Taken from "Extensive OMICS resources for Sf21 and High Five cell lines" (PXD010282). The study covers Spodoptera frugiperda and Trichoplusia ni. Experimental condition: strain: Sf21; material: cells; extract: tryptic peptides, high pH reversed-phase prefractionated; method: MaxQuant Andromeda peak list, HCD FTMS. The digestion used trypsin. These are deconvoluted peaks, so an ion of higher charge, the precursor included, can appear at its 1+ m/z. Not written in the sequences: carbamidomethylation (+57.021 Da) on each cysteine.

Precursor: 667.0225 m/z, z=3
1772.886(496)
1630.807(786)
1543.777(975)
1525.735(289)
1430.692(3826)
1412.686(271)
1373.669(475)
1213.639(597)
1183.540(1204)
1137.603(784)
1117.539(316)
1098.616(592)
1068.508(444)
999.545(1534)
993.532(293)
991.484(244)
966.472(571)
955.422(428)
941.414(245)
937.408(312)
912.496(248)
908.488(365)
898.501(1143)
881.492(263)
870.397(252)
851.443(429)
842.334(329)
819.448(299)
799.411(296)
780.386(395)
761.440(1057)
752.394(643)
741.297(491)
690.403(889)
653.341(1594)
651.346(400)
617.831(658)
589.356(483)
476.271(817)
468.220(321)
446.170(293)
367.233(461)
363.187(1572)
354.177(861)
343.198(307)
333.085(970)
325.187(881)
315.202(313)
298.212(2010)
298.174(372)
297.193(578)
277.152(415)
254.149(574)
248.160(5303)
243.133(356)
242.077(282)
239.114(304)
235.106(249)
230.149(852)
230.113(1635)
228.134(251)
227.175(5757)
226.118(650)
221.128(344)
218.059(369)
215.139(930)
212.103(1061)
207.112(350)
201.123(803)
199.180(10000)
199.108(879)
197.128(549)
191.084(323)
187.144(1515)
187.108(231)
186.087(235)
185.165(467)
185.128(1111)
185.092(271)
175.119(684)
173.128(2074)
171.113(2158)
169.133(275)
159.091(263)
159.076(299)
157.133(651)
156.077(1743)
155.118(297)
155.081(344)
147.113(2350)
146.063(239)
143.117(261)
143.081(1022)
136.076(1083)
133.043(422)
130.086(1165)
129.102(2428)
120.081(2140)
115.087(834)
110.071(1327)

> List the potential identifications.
{"LLAASIGCDVTHATLLDTK": "almost certain, 99%"}

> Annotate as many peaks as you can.
147.113 -> y_1, 248.160 -> y_2, 363.187 -> y_3, 476.271 -> y_4, 589.356 -> y_5, 690.403 -> y_6, 761.440 -> y_7, 898.501 -> y_8, 999.545 -> y_9, 1098.616 -> y_10, 1213.639 -> y_11, 1373.669 -> y_12, 1430.692 -> y_13, 1543.777 -> y_14, 1630.807 -> y_15, 1772.886 -> y_17, 227.175 -> b_2, 298.212 -> b_3, 129.102 -> y_1-H2O, 130.086 -> y_1-NH3, 230.149 -> y_2-H2O, 1412.686 -> y_13-H2O, 199.180 -> a_2, 115.087 -> internal-AA-CO, 143.081 -> internal-AA, 143.117 -> internal-IG-CO, 157.133 -> internal-LA-CO, 159.076 -> internal-AS, 171.113 -> internal-IG, 173.128 -> internal-SI-CO, 185.128 -> internal-LA, 187.144 -> internal-TL-CO, 197.128 -> internal-TL-H2O, 201.123 -> internal-SI, 212.103 -> internal-AAS-H2O, 215.139 -> internal-TL, 218.059 -> internal-GC, 230.113 -> internal-AAS, 239.114 -> internal-TH, 333.085 -> internal-GCD, 343.198 -> internal-LAAS, 446.170 -> internal-IGCD, 110.071 -> imm. H, 133.043 -> imm. C(cam)

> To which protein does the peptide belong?
Protein DIS3 homolog (LOC118268200, A0A9R0EA90, Spodoptera frugiperda), residues 796 to 814; the same sequence is also encoded elsewhere (other genes: 1).

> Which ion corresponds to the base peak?
Peak at m/z 199.180, assigned a_2: the first 2 residues (LL), charge 1+, minus CO.

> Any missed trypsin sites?
Zero missed sites.